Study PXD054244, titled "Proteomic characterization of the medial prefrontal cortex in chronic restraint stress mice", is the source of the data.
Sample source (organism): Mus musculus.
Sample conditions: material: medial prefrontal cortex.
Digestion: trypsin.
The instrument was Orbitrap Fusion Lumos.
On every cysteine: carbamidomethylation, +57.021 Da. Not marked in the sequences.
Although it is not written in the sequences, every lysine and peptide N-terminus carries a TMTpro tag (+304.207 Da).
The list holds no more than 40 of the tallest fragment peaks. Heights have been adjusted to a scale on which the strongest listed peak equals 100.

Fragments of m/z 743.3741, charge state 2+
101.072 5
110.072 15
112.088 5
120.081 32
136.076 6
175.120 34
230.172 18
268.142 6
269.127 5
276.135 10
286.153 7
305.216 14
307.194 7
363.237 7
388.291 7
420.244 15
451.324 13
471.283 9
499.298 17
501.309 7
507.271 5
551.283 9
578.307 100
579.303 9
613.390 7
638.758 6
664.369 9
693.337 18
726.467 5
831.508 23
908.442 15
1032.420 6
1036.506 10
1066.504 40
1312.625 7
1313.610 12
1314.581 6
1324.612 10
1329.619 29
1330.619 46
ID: DMIEDAGFQR
Estimated probability: 0.99
Modifications: only the fixed ones
Molecular formula: C57[13C]7H101N15[15N]2O21S
Share of listed intensity explained: 54%
From protein: 2-methoxy-6-polyprenyl-1,4-benzoquinol methylase, mitochondrial (Coq5, Q9CXI0)
Residues: 299-308
Organism: Mus musculus
Observed mass: 1484.734 Da
Stretches of unproven order: F8-Q9
Peak annotations: 101.072 -> imm(Q), 112.088 -> imm(R-NH3), 120.081 -> imm(F), 175.120 -> y1, 276.135 -> internal FQ, 286.153 -> y2-NH3, 305.216 -> cleaved tag, 420.244 -> b1, 507.271 -> y4, 551.283 -> b2, 578.307 -> y5, 664.369 -> b3, 693.337 -> y6, 908.442 -> b5, 1036.506 -> b7, 1066.504 -> y9